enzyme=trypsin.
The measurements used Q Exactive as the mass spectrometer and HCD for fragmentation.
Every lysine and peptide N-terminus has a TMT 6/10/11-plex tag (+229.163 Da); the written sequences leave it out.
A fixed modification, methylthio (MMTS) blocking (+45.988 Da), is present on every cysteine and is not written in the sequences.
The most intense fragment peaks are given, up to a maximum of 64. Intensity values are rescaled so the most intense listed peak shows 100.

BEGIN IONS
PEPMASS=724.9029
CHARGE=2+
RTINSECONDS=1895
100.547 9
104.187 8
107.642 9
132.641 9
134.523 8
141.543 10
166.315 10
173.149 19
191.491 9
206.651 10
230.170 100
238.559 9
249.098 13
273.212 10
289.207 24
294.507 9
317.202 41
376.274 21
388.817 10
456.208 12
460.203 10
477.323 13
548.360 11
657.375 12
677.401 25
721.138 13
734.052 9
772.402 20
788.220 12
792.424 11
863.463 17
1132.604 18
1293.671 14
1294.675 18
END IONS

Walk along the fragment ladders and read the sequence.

Precursor: m/z 724.9029; charge: 2+; neutral mass: 1447.791 Da.

y ions in order from the C-terminus, measured from water plus a proton (19.018):
y1 376.274: +357.256 = K(+229.16)
y2 477.323: +101.049 = T
y3 548.360: +71.037 = A
y4 677.401: +129.041 = E
y5 792.424: +115.023 = D
y6 863.463: +71.039 = A
y? 1132.604: +269.141 = a gap that this step does not resolve
What remains between the final y ion and the whole peptide (MH+)? 316.19 = S with the terminal +229.16

With a proton (1.007) as the starting point, the b ladder from the N-terminus reads:
b1 317.202: +316.195 = S with the terminal +229.16
b? 657.375: +340.173 = a gap that this step does not resolve
b? 772.402: +115.027 = D

These steps get as far as S[269.141]ADEATK, leaving the gaps open.

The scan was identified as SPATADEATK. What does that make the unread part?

269.141 = PAT (calculated 269.138)
Total: 1447.792 Da calculated, 1447.791 Da from the precursor.

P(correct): 0.99
Explained peaks: 230.170 [tag ion], 289.207 [a1], 317.202 [b1], 376.274 [y1], 456.208 [internal PATAD], 477.323 [y2], 548.360 [y3], 657.375 [b5], 677.401 [y4], 772.402 [b6], 792.424 [y5], 863.463 [y6], 1132.604 [y9]